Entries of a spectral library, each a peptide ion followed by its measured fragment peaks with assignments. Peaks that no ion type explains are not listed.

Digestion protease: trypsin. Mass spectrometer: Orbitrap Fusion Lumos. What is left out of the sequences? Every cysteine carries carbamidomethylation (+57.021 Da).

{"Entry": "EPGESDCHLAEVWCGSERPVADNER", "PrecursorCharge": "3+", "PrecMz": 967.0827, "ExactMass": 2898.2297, "mz": [1874.840,1987.926,418.203,2124.990,2770.197,2285.003,1674.760,1575.693,2487.071,800.384,902.402,175.119,187.072,894.297,209.091,110.070,478.748,1007.386,891.721,1207.465,1200.518,159.091,1372.597,604.273,695.301,395.154], "intensity": [100,68,33,33,28,27,25,24,23,22,16,15,14,10,8,7,7,7,6,6,6,6,5,4,4,4], "ion": ["y16","y17","y3","y18","y24","y19","y14","y13","y21","y7","y15++","y1","internal GE","b8-H2O","b2-H2O","Imm-H","y8++","b9-H2O","y23+++","b11-H2O","y20++","Imm-W","y12-NH3","y5","y12++","b4-H2O"]}
Estimated probability: 99%